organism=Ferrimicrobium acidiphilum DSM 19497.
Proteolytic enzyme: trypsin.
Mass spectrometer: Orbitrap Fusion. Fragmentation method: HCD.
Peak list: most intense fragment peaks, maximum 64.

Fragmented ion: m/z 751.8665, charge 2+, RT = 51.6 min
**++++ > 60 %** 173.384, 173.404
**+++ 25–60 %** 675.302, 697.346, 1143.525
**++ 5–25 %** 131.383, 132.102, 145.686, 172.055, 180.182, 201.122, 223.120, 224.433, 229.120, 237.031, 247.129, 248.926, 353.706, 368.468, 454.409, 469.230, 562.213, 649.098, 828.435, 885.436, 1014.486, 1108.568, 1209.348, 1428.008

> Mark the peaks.
132.10 is y1; 247.13 is y2; 828.44 is y7; 562.21 is b5; 675.30 is b6; 885.44 is b8; 1014.49 is b9; 1143.53 is b10; 229.12 is y2-18; 469.23 is internal PIEE; 697.35 is internal PIEELD

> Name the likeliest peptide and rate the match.
SPDFDLPIEELDL, almost certain

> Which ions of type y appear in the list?
y1, y2 and y7.

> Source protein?
DNA-directed RNA polymerase subunit alpha (rpoA, A0A0D8FWV2), residues 244 to 256.